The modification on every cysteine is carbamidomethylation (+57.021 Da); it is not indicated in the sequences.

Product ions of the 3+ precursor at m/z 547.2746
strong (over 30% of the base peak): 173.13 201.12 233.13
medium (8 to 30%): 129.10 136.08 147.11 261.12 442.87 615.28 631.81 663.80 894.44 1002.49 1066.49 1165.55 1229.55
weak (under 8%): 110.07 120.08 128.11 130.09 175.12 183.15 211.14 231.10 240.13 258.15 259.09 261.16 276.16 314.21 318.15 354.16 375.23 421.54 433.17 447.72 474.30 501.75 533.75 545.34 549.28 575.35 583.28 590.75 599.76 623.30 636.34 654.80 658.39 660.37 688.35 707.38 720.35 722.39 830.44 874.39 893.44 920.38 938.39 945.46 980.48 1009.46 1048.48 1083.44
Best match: SILPYGDSM(ox)DRIEK
Confidence in the match: 0.99
PTMs: oxidation on M9; Elemental formula: C70H114N18O25S; Mass error: +5.9 ppm; Intensity explained: 85%; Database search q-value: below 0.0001
Annotated peaks:
129.10: y1-18
130.09: y1-17
136.08: immonium Y
147.11: y1
173.13: a2
183.15: int. LP-28
201.12: b2
211.14: int. LP
233.13: int. PY-28
258.15: y2-18
261.12: int. PY
276.16: y2
314.21: b3
318.15: int. PYG
433.17: int. PYGD
442.87: y11^3
447.72: y7^2
501.75: y9-64^2
533.75: y9^2
545.34: y4
583.28: y10-64^2
615.28: y10^2
631.81: y11-64^2
654.80: y11-18^2
660.37: y5
663.80: y11^2
688.35: y12-64^2
720.35: y12^2
830.44: y7-64
894.44: y7
945.46: y8-64
1002.49: y9-64
1009.46: y8
1048.48: y9-18
1066.49: y9
1165.55: y10-64
1229.55: y10

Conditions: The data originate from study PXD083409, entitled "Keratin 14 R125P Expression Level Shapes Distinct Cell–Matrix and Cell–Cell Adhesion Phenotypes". Sample source (organism): Homo sapiens. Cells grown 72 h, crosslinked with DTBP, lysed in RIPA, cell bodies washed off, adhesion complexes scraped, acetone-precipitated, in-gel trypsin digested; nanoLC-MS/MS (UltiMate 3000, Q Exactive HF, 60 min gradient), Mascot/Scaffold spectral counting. The sample: material: integrin adhesion complexes from keratinocytes; time: 72 h culture; extract: DTBP-crosslinked integrin adhesion complex isolation, in-gel trypsin digestion. Proteolysis: trypsin. Which instrument? Q Exactive HF.